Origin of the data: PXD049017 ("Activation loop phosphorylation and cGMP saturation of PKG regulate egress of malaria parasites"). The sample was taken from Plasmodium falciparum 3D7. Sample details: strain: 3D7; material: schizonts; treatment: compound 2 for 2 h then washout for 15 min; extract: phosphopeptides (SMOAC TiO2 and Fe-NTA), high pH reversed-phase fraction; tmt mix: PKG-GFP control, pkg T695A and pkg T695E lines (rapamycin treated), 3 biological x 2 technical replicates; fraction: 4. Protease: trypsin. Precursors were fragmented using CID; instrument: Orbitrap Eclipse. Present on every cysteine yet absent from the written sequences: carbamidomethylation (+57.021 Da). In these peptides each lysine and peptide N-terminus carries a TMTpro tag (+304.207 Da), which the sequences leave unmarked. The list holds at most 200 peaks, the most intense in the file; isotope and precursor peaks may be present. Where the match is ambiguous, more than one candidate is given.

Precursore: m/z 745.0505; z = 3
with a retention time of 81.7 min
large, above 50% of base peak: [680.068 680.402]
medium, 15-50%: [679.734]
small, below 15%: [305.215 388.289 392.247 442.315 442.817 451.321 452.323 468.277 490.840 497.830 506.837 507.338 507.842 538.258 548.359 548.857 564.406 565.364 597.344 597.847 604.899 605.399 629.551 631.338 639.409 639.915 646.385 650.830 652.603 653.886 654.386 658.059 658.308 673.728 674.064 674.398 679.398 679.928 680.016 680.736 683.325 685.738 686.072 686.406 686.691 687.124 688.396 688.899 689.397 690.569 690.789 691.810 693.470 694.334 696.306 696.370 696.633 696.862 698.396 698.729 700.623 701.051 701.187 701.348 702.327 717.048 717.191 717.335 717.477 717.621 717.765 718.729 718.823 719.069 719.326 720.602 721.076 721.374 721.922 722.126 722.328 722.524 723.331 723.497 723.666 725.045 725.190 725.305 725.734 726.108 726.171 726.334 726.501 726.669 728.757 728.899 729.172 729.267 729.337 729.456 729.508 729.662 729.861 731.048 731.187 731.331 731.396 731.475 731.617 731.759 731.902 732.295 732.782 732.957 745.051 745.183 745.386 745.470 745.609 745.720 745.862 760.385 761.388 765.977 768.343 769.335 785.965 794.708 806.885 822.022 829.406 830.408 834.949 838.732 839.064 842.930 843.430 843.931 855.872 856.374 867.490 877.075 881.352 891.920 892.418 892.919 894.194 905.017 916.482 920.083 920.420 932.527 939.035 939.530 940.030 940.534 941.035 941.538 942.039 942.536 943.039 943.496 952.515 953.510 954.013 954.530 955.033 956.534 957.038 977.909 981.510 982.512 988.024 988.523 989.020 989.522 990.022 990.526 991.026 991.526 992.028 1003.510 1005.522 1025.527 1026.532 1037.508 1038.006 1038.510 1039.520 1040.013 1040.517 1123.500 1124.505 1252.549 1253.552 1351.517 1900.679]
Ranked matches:
* YYES[Phospho]IT[Phospho]EKK [0.90]
Modifications: phosphorylation on S4 and phosphorylation on T6; Precursor mass error: -0.2 ppm; Intensity explained: 10%; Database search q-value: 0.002; From protein: Nucleoside transporter 2 (PF3D7_0824400, Q8IB78); Protein's organism: Plasmodium falciparum; Measured neutral mass: 2232.130 Da
Annotated peaks: y1 = 451.321; y2(2+) = 442.315; y3(2+) = 506.837; y4(2+) = 597.344; y5(2+) = 653.886; b1 = 468.277; b2 = 631.338; b3 = 760.385; b8(2+) = 891.920; y3-18(2+) = 497.830; y4-98(2+) = 548.359; y5-98(2+) = 604.899; y6-98(2+) = 688.396; b4-98 = 829.406; b6-98 = 1123.500; b7-98 = 1252.549; b8-98(2+) = 842.930; prec(3+) = 745.051; cleaved tag = 305.215; y2(2+) iso1 = 442.817; y1 iso1 = 452.323; y3(2+) iso1 = 507.338; y3(2+) iso2 = 507.842; y4-98(2+) iso1 = 548.857; y4(2+) iso1 = 597.847; y5-98(2+) iso1 = 605.399; y5(2+) iso1 = 654.386; y6-98(2+) iso1 = 688.899; y6-98(2+) iso2 = 689.397; b3 iso1 = 761.388; b4-98 iso1 = 830.408; b6-98 iso1 = 1124.505; b7-98 iso1 = 1253.552